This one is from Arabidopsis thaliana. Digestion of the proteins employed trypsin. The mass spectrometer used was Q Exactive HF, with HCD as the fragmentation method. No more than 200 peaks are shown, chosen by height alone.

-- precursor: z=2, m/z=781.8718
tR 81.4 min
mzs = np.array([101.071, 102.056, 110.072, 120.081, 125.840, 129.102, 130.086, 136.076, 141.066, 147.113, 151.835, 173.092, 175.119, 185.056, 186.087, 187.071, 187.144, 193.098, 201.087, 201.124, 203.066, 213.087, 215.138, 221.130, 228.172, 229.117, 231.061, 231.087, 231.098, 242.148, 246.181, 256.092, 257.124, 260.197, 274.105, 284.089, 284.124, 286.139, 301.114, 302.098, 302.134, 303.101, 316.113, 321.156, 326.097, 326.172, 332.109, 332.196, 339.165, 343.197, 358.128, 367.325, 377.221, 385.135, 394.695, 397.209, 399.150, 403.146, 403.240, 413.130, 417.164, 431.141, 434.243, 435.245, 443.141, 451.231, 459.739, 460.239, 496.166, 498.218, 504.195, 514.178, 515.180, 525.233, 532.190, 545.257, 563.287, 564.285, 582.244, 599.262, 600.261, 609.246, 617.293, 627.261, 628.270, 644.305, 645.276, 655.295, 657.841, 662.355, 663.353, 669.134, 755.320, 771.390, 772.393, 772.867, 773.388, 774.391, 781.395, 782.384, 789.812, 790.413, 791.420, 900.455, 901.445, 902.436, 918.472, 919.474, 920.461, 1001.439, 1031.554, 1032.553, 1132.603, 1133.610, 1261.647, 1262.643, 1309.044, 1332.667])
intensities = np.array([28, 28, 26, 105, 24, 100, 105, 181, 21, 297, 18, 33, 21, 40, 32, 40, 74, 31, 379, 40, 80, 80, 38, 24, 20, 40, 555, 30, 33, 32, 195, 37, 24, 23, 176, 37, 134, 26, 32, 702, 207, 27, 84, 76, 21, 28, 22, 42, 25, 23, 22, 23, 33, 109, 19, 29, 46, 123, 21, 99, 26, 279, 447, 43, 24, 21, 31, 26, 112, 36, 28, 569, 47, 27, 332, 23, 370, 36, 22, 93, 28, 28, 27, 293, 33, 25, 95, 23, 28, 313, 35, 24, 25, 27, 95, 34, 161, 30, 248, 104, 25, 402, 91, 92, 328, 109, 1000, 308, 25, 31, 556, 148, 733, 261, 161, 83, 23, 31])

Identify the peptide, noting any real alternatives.
DDAETIQQVEGMVK
Assignment confidence: confident

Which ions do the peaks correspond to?
| m/z | ion |
|---|---|
| 147.11 | y1 |
| 246.18 | y2 |
| 377.22 | y3 |
| 434.24 | y4 |
| 563.29 | y5 |
| 662.36 | y6 |
| 790.41 | y7 |
| 918.47 | y8 |
| 459.74 | y8++ |
| 1031.55 | y9 |
| 1132.60 | y10 |
| 1261.65 | y11 |
| 231.06 | b2 |
| 302.10 | b3 |
| 431.14 | b4 |
| 532.19 | b5 |
| 645.28 | b6 |
| 129.10 | y1-H2O |
| 130.09 | y1-NH3 |
| 228.17 | y2-H2O |
| 773.39 | y7-NH3 |
| 900.46 | y8-H2O |
| 901.45 | y8-NH3 |
| 657.84 | y12-H2O++ |
| 284.09 | b3-H2O |
| 413.13 | b4-H2O |
| 514.18 | b5-H2O |
| 627.26 | b6-H2O |
| 755.32 | b7-H2O |
| 203.07 | a2 |
| 274.11 | a3 |
| 403.15 | a4 |
| 504.20 | a5 |
| 772.87 | precursor-H2O++ |
| 173.09 | int(AE-CO) |
| 187.07 | int(DA) |
| 187.14 | int(TI-CO) |
| 201.09 | int(AE) |
| 201.12 | int(VE-CO) |
| 213.09 | int(ET-H2O) |
| 215.14 | int(TI) |
| 229.12 | int(VE) |
| 231.10 | int(ET) |
| 242.15 | int(IQ) |
| 257.12 | int(QQ) |
| 284.12 | int(AET-H2O) |
| 286.14 | int(VEG) |
| 302.13 | int(AET) |
| 316.11 | int(DAE) |
| 343.20 | int(TIQ) |
| 417.16 | int(DAET) |
| 101.07 | imm. Q |
| 102.06 | imm. E |
| 303.10 | b3 iso1 |
| 435.25 | y4 iso1 |
| 460.24 | y8++ iso1 |
| 515.18 | b5-H2O iso1 |
| 564.29 | y5 iso1 |
| 628.27 | b6-H2O iso1 |
| 663.35 | y6 iso1 |
| 774.39 | y7-NH3 iso1 |
| 791.42 | y7 iso1 |
| 919.47 | y8 iso1 |
| 1032.55 | y9 iso1 |
| 1133.61 | y10 iso1 |
| 1262.64 | y11 iso1 |

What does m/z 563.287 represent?
The ion observed at m/z 563.287 is y5. It represents the last 5 residues (EGMVK), charge 1+.